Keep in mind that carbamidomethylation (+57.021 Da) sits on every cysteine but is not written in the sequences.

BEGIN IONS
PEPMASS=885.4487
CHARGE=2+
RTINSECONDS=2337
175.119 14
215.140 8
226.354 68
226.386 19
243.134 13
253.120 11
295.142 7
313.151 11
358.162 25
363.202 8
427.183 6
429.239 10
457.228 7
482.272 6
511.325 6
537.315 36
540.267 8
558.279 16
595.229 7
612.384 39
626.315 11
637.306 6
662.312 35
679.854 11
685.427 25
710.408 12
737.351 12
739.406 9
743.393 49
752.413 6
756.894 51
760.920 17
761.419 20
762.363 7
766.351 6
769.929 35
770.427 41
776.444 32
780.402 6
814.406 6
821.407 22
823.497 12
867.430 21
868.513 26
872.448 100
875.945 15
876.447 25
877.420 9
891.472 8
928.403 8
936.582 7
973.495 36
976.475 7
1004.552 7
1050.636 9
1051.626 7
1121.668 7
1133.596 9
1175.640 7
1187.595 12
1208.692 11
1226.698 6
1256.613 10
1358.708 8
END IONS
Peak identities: {"175.119": "y1 +R", "537.315": "y5", "776.444": "y8 +PAA", "891.472": "y9 +D", "1004.552": "y10 +L", "1133.596": "y11 +E", "1358.708": "y14 +PGA", "679.854": "y14²⁺", "756.894": "y16²⁺ +PG", "814.406": "y17²⁺ +D", "1187.595": "y12-NH3", "876.447": "p-H2O²⁺", "358.162": "internal ELD", "363.202": "internal APPP"}
ID: AADPGPGAELDPAAPPPAR
Chance of being right: 0.99
Other candidates: -
PTMs: none | Theoretical neutral mass: 1768.8744 Da | Matched intensity: 23% | Cleavages seen: 9 of 18 | Protein match: Protein phosphatase 1 regulatory subunit 12C (PPP1R12C, Q9BZL4) | Residues: 73-91 | Taxon: Homo sapiens

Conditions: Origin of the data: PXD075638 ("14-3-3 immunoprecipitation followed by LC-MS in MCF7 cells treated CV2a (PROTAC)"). The analysed material came from Homo sapiens. The study tests whether a molecular glue-based PROTAC (CV2a), linking a 14-3-3/ERα stabilizer to a VHL ligand, stabilizes the 14-3-3/ERα complex in cells. MCF7 cells were treated with vehicle (DMSO) or 10 µM CV2a for 6 or 24 h, and endogenous 14-3-3 was immunoprecipitated and its interactors were profiled by label-free LC-MS/MS. The sample: strain: MCF7; material: cells; extract: pan-14-3-3 immunoprecipitation. The proteins underwent trypsin digestion. Instrument used: Orbitrap Exploris 480. Fragmentation used: HCD.